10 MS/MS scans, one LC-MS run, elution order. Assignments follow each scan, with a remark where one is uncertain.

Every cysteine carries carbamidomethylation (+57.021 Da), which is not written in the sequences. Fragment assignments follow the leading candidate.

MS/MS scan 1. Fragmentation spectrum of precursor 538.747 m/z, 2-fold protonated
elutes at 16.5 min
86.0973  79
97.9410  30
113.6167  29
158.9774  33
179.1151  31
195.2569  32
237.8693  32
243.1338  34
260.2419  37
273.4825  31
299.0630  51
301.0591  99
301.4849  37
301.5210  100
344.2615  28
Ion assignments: no ion series assigned
ID: not identified
Precursor neutral mass: 1075.479 Da

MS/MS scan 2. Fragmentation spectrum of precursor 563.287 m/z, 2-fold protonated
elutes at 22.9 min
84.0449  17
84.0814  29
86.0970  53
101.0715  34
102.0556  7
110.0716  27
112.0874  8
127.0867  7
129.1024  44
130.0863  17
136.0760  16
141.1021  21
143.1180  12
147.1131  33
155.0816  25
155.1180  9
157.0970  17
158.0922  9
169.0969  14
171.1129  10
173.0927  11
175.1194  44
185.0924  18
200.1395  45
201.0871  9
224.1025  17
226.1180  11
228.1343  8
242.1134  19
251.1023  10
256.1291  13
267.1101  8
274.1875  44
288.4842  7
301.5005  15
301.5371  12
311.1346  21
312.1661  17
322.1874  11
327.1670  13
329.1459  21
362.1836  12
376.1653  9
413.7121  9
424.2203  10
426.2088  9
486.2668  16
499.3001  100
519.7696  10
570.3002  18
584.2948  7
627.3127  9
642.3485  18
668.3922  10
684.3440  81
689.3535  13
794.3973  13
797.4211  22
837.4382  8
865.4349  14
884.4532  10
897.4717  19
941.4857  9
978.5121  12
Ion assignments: no ion series assigned
ID: no peptide assigned
Precursor neutral mass: 1124.559 Da

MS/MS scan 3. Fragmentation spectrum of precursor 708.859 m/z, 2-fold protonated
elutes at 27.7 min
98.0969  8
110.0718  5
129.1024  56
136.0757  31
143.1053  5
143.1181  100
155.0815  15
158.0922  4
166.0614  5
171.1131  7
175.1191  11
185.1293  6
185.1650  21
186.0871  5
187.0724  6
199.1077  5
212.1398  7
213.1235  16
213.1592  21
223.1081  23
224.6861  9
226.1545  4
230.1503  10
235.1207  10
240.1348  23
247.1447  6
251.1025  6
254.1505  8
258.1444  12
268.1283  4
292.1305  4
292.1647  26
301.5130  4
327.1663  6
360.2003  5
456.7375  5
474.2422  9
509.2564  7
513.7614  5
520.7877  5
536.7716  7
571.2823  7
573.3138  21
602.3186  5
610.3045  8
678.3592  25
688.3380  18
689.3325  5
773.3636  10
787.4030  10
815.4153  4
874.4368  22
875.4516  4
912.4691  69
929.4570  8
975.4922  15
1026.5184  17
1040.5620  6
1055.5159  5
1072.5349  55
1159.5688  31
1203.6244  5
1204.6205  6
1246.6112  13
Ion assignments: no ion series assigned
ID: not identified
Precursor neutral mass: 1415.703 Da
A peptide near this m/z would explain some peaks: VIYKPHPFTGTR (2+, m/z 708.40): 175.12 y1, 213.16 b2, 678.36 y6, 815.42 y7, 912.47 y8, 1040.56 y9, 1203.62 y10

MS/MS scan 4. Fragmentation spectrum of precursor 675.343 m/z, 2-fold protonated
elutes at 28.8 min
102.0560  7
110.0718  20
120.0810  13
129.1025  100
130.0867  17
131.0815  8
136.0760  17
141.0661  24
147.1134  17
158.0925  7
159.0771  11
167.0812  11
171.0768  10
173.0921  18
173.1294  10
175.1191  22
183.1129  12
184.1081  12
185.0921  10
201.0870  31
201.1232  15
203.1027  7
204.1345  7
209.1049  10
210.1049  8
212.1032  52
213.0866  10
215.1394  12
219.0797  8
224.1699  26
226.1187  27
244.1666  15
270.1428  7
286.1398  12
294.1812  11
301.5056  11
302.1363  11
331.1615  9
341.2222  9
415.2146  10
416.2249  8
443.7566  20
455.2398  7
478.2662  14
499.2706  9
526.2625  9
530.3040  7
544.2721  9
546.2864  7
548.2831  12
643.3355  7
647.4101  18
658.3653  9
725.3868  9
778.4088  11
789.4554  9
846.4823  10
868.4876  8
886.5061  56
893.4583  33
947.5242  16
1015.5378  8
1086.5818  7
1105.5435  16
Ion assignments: no ion series assigned
ID: no confident match
Precursor neutral mass: 1348.671 Da

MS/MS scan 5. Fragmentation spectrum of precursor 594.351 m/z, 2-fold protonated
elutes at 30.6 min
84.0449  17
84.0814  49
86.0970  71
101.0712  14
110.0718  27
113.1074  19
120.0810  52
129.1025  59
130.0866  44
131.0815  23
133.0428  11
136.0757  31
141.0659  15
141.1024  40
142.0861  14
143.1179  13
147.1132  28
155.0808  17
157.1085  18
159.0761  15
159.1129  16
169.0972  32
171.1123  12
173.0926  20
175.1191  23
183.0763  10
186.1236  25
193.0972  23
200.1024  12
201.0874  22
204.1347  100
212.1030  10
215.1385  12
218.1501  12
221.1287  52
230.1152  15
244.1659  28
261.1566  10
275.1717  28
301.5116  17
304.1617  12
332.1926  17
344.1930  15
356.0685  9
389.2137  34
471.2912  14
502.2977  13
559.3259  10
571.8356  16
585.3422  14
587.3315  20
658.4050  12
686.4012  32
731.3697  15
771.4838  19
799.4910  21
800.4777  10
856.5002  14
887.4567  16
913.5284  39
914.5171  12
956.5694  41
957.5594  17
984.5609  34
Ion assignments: no ion series assigned
ID: unidentified
Precursor neutral mass: 1186.687 Da

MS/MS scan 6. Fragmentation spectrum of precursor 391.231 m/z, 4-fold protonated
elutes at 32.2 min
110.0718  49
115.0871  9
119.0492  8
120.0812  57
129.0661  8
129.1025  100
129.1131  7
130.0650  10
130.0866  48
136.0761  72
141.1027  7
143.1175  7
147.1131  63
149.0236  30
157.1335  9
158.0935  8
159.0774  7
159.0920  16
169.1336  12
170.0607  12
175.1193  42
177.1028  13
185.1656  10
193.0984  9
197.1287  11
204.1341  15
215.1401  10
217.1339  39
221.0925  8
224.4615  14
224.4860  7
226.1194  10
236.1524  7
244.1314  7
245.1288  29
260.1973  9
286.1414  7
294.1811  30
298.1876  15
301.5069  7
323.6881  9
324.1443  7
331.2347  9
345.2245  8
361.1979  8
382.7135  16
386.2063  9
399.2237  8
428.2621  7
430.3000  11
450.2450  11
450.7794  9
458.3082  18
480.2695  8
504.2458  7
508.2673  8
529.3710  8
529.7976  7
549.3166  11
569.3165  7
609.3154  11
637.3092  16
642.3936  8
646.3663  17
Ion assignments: no ion series assigned
ID: unknown
Precursor neutral mass: 1560.895 Da

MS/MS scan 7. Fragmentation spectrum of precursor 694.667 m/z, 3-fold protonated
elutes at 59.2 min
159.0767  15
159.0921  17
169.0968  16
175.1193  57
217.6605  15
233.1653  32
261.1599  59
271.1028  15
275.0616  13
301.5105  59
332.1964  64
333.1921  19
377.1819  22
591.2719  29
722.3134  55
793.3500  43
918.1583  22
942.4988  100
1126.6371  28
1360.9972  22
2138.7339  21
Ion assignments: no ion series assigned
ID: no reliable match
Precursor neutral mass: 2080.979 Da

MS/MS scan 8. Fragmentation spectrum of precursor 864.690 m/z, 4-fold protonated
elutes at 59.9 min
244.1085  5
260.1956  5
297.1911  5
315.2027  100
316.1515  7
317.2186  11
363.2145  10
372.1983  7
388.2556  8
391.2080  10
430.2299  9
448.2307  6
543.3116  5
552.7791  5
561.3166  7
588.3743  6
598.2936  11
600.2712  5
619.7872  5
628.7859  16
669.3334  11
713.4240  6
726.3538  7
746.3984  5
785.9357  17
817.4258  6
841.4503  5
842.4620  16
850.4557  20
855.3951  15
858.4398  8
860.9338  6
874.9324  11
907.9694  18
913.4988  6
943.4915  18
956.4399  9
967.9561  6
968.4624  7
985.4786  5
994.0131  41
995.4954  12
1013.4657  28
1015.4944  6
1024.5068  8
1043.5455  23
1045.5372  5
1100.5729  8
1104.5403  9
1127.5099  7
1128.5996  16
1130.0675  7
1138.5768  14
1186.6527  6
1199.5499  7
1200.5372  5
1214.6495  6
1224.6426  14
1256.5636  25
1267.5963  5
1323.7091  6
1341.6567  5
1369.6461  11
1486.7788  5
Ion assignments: no ion series assigned
ID: no reliable match
Precursor neutral mass: 3454.731 Da

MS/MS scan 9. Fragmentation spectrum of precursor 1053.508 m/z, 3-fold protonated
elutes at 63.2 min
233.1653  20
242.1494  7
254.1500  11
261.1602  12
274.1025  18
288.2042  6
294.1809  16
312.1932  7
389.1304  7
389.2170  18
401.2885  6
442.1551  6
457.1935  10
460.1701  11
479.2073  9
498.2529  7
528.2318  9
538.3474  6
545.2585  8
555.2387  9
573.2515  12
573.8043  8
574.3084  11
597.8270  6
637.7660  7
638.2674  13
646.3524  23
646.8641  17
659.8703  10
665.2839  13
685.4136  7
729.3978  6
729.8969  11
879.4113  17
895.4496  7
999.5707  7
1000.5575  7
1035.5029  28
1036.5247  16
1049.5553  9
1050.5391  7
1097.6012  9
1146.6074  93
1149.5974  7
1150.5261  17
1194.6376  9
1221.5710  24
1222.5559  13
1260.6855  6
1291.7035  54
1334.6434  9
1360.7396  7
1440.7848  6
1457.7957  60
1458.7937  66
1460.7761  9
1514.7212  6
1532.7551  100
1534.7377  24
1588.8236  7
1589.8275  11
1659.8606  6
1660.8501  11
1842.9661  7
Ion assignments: no ion series assigned
ID: unknown
Precursor neutral mass: 3157.502 Da

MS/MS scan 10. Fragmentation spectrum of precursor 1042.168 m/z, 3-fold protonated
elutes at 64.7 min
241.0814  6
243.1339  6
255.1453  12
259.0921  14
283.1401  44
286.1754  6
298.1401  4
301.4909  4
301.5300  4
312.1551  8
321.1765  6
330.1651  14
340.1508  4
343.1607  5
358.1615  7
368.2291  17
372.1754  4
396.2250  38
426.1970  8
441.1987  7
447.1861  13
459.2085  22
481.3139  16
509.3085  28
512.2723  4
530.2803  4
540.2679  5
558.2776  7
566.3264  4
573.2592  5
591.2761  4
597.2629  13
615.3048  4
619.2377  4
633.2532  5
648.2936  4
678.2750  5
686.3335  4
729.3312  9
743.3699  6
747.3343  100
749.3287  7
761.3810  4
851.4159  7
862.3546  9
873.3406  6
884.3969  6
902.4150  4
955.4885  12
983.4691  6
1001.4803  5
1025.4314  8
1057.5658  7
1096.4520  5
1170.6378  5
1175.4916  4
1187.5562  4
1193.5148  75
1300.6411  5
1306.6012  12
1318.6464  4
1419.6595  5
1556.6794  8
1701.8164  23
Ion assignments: no ion series assigned
ID: no peptide assigned
Precursor neutral mass: 3123.482 Da

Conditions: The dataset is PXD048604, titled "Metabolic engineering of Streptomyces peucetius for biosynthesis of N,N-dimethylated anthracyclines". Species of origin: Streptomyces peucetius subsp. caesius. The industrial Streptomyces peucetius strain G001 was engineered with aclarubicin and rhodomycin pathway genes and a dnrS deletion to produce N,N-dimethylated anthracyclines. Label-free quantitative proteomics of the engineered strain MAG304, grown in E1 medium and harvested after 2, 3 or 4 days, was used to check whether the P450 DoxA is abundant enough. Cleavage enzyme: trypsin. The peptide ions were fragmented by HCD; the mass spectrometer was Q Exactive HF.